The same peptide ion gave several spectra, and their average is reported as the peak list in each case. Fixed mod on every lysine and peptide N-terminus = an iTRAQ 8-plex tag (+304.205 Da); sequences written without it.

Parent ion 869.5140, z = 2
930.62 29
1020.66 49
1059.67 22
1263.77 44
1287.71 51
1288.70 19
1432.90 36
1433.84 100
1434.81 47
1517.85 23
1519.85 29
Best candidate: GIAGDLVEEVK (99%)
PTMs: only the fixed ones
Elemental formula: C63[13C]14H132N18[15N]2O24
Share of listed intensity explained: 48%
Bond coverage: 5 of 10
From protein: Phenylalanine--tRNA ligase, chloroplastic/mitochondrial (At3g58140, Q94K73)
Taxon: Arabidopsis thaliana
Residues the ladder does not order: G1-I2, A3-D5, L6-V7, E9-V10
Fragment matches:
930.62 29 b7
1020.66 49 y6
1059.67 22 b8
1263.77 44 y9
1287.71 51 b10
1288.70 19 b10+i
1432.90 36 n/a
1433.84 100 n/a
1434.81 47 n/a
1517.85 23 n/a
1519.85 29 n/a

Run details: Origin (species): Arabidopsis thaliana. Fragmentation used: CID. Low-resolution MS/MS; allow 0.5 m/z on fragment masses.